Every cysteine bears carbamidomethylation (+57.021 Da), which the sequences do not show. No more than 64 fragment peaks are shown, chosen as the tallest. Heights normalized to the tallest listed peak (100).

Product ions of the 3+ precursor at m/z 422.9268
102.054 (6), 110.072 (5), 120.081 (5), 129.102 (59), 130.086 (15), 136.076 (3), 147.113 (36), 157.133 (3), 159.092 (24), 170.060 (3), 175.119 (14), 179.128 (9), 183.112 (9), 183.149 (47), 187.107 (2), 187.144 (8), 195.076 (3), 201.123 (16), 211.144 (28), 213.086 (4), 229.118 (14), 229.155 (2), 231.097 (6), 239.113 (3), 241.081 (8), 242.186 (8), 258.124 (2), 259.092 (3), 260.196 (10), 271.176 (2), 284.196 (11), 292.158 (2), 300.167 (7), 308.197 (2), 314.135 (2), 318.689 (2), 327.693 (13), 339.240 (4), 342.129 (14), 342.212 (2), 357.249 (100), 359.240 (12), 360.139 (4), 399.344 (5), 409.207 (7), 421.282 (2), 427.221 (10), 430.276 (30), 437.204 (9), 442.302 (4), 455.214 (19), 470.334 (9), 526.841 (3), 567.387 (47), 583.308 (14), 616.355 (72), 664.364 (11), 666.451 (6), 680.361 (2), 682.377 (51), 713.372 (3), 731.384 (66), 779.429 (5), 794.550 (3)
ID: EETLKVPLPIK [99%]
Theoretical neutral mass: 1265.7595 Da; Precursor error: -0.7 ppm; Bonds covered: 9 of 10; Protein match: Zn(2)-C6 fungal-type domain-containing protein (SMACR_02170, A0A8S8ZYR0); Protein positions: 527-537; Protein's organism: Sordaria macrospora; Residues the ladder does not order: none
What each peak is: y3 357.249; y1-H2O 129.102; b6-H2O 682.377; PL-CO internal 183.149; y5 567.387; y1 147.113; PL internal 211.144; b4-H2O 455.214; y1-NH3 130.086; b5-H2O 583.308; b3-H2O 342.129; y5(2+) 284.196; y2 260.196; y4 470.334; y3(2+) 179.128; b2-H2O 241.081; y2-H2O 242.186; a1 102.054; y6 666.451; a2 231.097; b7-H2O 779.429; y3-H2O 339.240; TLKV internal 442.302; b3 360.139; y7 794.550; b2 259.092; PLPI internal 421.282; PLP internal 308.197; b5-H2O(2+) 292.158
Likely also present: IDWAALR (2+, m/z 422.74): y1 175.119; b2 229.118; y3 359.240; y4 430.276; y5 616.355; y6 731.384

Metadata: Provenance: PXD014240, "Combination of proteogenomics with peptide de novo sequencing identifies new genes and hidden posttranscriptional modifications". Species: Sordaria macrospora. Sample details: strain: R19027 (wild type); genotype: wild type; genome: PRJNA391581; material: mycelium; time: 7 days; medium: BMM liquid medium; method: trypsin digestion, pH 8. The proteins underwent trypsin digestion.